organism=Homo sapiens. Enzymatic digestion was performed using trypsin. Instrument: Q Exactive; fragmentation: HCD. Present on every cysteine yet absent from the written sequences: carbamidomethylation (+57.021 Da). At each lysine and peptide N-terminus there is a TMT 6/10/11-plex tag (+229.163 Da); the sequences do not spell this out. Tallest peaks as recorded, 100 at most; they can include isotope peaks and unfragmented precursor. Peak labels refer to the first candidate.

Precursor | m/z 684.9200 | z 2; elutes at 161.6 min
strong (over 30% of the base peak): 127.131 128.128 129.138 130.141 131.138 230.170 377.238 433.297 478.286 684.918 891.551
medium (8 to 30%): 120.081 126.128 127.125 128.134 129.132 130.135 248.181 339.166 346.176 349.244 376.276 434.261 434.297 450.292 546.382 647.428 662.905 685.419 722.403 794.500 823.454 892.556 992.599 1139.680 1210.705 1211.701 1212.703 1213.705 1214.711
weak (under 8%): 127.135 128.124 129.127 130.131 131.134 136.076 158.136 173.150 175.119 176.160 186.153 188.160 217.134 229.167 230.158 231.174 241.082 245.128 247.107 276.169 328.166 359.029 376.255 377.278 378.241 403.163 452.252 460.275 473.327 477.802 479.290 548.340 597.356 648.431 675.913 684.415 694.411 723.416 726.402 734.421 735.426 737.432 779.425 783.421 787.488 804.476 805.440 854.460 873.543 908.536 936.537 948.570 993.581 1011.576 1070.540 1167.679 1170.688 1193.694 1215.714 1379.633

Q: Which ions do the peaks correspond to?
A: Imm-F 120.08, reporter 126.13, reporter 127.13, reporter 127.13, reporter 127.14, reporter 128.12, reporter 128.13, reporter 128.13, reporter 129.13, reporter 129.13, reporter 129.14, reporter 130.13, reporter 130.14, reporter 130.14, reporter 131.13, reporter 131.14, PF-28 internal 217.13, tag ion 230.17, tag ion iso1 231.17, PF internal 245.13, TPF-18 internal 328.17, TPF internal 346.18, a1 349.24, y1 376.28, b1 377.24, y1 iso1 377.28, b1 iso1 378.24, y2 433.30, y2 iso1 434.30, a2 450.29, b2-18 460.28, b2 478.29, b2 iso1 479.29, y3 546.38, y4 647.43, y4 iso1 648.43, precursor-18(2+) 675.91, precursor(2+) 684.92, precursor(2+) iso1 685.42, a4 694.41, b4 722.40, y5 794.50, b5-18 805.44, b5 823.45, y6-18 873.54, y6 891.55, y6 iso1 892.56, b6 936.54, y7 992.60

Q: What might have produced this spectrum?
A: FTPFTLGK
Posterior probability: 0.99
Other candidates: nothing close

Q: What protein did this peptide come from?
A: Ephrin-A1 (EFNA1, P20827), residues 111 to 118.

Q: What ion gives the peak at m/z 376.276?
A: For m/z 376.276, the assignment is y1: the last residue (K), charge 1+.

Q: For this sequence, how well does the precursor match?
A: Taking 684.9182 as the calculated m/z, the error equals +2.6 ppm.

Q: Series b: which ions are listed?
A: b1, b2, b4, b5 and b6.